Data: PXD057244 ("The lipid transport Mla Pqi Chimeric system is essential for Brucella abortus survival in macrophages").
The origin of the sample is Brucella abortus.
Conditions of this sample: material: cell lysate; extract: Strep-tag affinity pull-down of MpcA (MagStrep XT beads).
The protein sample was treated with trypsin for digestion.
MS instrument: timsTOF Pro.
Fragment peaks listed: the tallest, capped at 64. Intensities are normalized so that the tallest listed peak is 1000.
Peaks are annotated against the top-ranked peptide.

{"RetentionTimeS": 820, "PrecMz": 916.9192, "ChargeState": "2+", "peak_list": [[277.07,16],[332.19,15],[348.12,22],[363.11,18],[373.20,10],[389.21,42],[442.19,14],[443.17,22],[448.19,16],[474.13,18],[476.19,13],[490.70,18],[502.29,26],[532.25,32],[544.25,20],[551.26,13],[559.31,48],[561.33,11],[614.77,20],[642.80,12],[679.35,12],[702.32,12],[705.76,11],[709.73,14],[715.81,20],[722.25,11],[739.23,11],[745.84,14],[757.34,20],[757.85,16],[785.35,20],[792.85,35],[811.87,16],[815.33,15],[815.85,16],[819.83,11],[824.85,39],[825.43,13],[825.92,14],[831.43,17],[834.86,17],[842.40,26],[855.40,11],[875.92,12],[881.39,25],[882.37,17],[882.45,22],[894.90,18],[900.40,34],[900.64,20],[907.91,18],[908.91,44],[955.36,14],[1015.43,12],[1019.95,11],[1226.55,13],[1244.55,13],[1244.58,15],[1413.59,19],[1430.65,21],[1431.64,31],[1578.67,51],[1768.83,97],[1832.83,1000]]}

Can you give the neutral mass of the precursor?
1831.824 Da = 2 × (m/z − 1.00728).

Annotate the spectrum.
332.19: y3
389.21: y4
502.29: y5
532.25: b5
559.31: y6
679.35: y7-NH3
715.81: y14 2+
792.85: y16-CH4SO 2+
815.85: y16-H2O 2+
824.85: y16 2+
825.43: y8
834.86: b17-H2O 2+
881.39: y17 2+
882.45: y9
907.91: precursor-H2O 2+
1226.55: y12-H2O
1244.58: y12
1413.59: y14-NH3
1430.65: y14
1431.64: y14 iso1
1832.83: precursor

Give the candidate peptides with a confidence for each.
AIAM[Oxidation]EGTC[Carbamidomethyl]TGEHGIGQGK (confidence 99%)